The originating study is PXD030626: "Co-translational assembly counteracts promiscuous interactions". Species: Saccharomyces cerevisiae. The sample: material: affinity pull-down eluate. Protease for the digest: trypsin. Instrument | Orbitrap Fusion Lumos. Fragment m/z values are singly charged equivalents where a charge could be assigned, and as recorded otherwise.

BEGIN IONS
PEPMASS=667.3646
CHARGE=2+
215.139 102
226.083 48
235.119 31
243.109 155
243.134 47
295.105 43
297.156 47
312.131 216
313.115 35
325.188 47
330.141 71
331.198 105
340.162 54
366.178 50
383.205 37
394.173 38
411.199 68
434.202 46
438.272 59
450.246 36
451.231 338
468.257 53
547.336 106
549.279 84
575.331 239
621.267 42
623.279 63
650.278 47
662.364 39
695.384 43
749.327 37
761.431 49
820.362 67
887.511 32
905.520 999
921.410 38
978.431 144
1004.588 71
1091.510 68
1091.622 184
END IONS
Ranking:
* NGASVPINLHPSK: almost certain
Formula: C58H96N18O18 | Monoisotopic mass: 1332.7150 Da | Error: -0.3 ppm | Explained intensity: 69% | Backbone bonds with an ion: 6 of 12 | Neutral mass: 1332.715 Da | Residues whose order the peaks leave open: N1-A3, P6-I7, N8-L9, P11-K13
Fragment matches:
226.08	b3-NH3
235.12	int HP
243.11	b3
312.13	b4-H2O
313.12	b4-NH3
325.19	int PIN
330.14	b4
331.20	y3
411.20	b5-H2O
438.27	int PINL
450.25	y4-H2O
451.23	y4-NH3
468.26	y4
575.33	int PINLH
695.38	y6
887.51	y8-H2O
905.52	y8
1004.59	y9
1091.62	y10